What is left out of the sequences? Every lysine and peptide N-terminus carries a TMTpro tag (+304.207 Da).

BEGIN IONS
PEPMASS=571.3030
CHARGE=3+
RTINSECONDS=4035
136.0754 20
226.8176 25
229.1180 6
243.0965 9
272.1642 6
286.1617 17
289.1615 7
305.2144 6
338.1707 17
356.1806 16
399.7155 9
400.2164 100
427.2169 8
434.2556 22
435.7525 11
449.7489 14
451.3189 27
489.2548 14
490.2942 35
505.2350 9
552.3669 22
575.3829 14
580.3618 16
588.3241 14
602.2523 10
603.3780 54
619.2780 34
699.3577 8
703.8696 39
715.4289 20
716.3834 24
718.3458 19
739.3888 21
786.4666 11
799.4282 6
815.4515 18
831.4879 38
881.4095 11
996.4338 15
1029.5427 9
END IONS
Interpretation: GAGLLDYVNSENR
Conf.: confident
Runners-up: none
Precursor error: +0.6 ppm
Explained intensity: 35%
Precursor neutral mass: 1710.887 Da
Residues whose order the peaks leave open: G1-G3, S10-E11, N12-R13
Fragment ions: {"y2": 289.1615, "y4": 505.2350, "y5": 619.2780, "y6": 718.3458, "y7": 881.4095, "y8": 996.4338, "b3": 490.2942, "b4": 603.3780, "b6": 831.4879, "y5-NH3": 602.2523, "a4": 575.3829, "immonium Y": 136.0754, "tag ion": 305.2144}
Apparently also in the isolation window: EHLDVVQVWAGR (3+, m/z 571.65): y4 489.2548, y5 588.3241, y6 716.3834, b4 799.4282, y7 815.4515, y9 1029.5427

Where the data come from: enzyme=trypsin. Recorded on Orbitrap Fusion Lumos.